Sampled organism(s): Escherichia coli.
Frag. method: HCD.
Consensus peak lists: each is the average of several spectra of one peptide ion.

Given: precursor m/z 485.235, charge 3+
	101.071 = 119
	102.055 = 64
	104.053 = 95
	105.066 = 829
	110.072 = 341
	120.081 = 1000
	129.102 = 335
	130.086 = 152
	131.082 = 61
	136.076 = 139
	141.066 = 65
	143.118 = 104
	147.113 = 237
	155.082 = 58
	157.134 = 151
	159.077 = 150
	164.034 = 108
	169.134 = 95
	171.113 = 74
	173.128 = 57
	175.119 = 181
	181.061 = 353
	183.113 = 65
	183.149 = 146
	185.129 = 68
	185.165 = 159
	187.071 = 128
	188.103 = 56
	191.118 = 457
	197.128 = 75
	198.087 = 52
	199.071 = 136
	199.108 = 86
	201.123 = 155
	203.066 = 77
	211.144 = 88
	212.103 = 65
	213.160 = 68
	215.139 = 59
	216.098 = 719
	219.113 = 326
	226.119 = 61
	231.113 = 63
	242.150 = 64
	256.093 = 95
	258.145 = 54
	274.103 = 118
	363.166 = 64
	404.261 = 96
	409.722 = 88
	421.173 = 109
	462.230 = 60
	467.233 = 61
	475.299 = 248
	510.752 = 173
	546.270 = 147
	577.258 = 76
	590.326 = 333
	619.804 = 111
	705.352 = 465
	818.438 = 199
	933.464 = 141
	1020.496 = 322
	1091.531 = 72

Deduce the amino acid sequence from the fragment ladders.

Precursor at m/z 485.235 and 3+, hence neutral mass 1452.683 Da.

From a start of water plus a proton (19.018), the y ions read from the C-terminal end:
y1 147.113: +128.095 = K
y3 404.261: +257.148 = a gap consistent with E + K, or R + T
y4 475.299: +71.038 = A
y5 590.326: +115.027 = D
y6 705.352: +115.026 = D
y7 818.438: +113.086 = L/I
y8 933.464: +115.026 = D
y9 1020.496: +87.032 = S
y10 1091.531: +71.035 = A
Final y -> MH+: 362.16 = residues left unassigned

b ladder (N-terminus first), start = proton (1.007):
b2 216.098: +215.091 = a gap consistent with N + T, or Q + S
b3 363.166: +147.068 = F

These singly charged ions give only part of the sequence: [215.091 Da]FASDLDDA[257.148 Da]K. Read L as L or I.

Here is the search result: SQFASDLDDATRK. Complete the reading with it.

SQ weighs 215.091, for the gap of 215.091.
TR weighs 257.149, for the gap of 257.148.
Calculated mass 1452.684 Da; observed 1452.683 Da.

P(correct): 99%
Ions assigned: immonium F (120.081); b2 (216.098); y6 (705.352); int. FA-CO (191.118); y1-H2O (129.102); y5 (590.326); int. FA (219.113); y9 (1020.496); y4 (475.299); y1 (147.113); y7 (818.438); y9(2+) (510.752); y1-NH3 (130.086); int. AS (159.077); y10(2+) (546.270); y8 (933.464); b2-NH3 (199.071); int. DA (187.071); immonium Q (101.071); int. ASD (274.103); y11(2+) (619.804); int. FASD (421.173); y3 (404.261); int. ASD-H2O (256.093); y7(2+) (409.722); int. SD (203.066); y10 (1091.531); int. AS-H2O (141.066); b3 (363.166); int. AS-CO (131.082); y8(2+) (467.233); a2 (188.103); b2-H2O (198.087)